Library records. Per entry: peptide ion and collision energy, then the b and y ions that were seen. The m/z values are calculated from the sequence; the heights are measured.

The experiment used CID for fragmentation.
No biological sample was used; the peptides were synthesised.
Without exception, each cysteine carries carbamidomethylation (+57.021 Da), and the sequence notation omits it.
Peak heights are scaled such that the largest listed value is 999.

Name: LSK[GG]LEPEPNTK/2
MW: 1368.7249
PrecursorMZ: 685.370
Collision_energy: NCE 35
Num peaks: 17
248.160 40 y2
294.653 30 y5++
362.203 20 y3
407.701 30 y7++
443.261 210 b3
459.256 999 y4
556.345 240 b4
561.793 10 b9++
585.312 440 y9++
588.299 40 y5
628.828 260 y10++
782.441 20 b6
814.394 330 y7
911.483 230 b7
927.478 390 y8
1122.579 20 b9
1223.627 30 b10

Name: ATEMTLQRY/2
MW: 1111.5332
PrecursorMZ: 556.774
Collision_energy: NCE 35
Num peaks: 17
173.092 30 b2
182.081 80 y1
302.135 70 b3
338.182 260 y2
340.690 10 y5++
433.175 70 b4
466.241 999 y3
470.731 140 y7++
521.255 40 y8++
534.223 170 b5
579.325 270 y4
647.307 120 b6
680.373 340 y5
775.365 90 b7
811.413 210 y6
931.467 200 b8
940.456 120 y7

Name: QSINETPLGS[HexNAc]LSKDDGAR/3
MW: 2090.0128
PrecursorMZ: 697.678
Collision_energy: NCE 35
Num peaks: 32
209.606 10 y4++
216.098 20 b2
303.178 210 y3
329.182 80 b3
331.167 10 y6++
374.683 30 y7++
418.204 200 y4
431.225 30 y8++
443.225 30 b4
533.231 100 y5
572.267 50 b5
576.281 140 y9++
604.791 150 y10++
661.326 170 y6
673.315 70 b6
709.860 689 y12++
748.358 150 y7
760.384 999 y13++
770.368 20 b7
779.902 30 b13++
824.905 370 y14++
837.415 180 b14++
861.442 50 y8
881.926 809 y15++
883.452 210 b8
894.929 200 b15++
923.439 60 b16++
938.468 719 y16++
940.473 10 b9
958.958 10 b17++
981.984 90 y17++
1151.554 20 y9